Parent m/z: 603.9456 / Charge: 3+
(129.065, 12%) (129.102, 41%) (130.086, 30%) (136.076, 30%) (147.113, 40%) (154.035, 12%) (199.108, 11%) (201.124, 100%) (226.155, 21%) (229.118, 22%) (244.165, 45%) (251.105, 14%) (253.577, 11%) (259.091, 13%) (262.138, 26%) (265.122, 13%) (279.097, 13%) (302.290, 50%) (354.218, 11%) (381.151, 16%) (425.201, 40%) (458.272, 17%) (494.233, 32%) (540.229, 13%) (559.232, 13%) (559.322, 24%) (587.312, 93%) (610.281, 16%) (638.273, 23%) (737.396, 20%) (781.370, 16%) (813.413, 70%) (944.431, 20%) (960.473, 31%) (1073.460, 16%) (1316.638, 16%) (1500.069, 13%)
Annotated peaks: {"y1": 147.113, "y2": 262.138, "y3": 425.201, "y4": 540.229, "y7": 781.370, "y8": 944.431, "y9": 1073.460, "b2": 229.118, "y1-H2O": 129.102, "y1-NH3": 130.086, "a2": 201.124, "immonium Y": 136.076}
Top candidate: VEEELHEYAGIDYDK, probability 99%
Molecular formula: C80H116N18O30; Mass error: +2.5 ppm; Matched intensity: 39%; Cleavages seen: 8 of 14; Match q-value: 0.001; Observed mass: 1808.815 Da

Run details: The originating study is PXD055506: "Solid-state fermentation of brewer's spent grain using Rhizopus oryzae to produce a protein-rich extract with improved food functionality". Organisms in this study: Hordeum vulgare and Rhizopus arrhizus. Brewer's spent grain, a brewing side stream, was fermented in solid state with the edible fungus Rhizopus oryzae to make a protein-rich extract for food use. Proteomics characterised the protein composition of raw and fermented spent grain and of protein extracts made from fermented and non-fermented grain, including different fermentation times. Conditions of this sample: treatment: solid-state fermentation with Rhizopus oryzae; material: brewer's spent grain. The proteins had been digested by trypsin. Instrument: Q Exactive HF; fragmentation: HCD.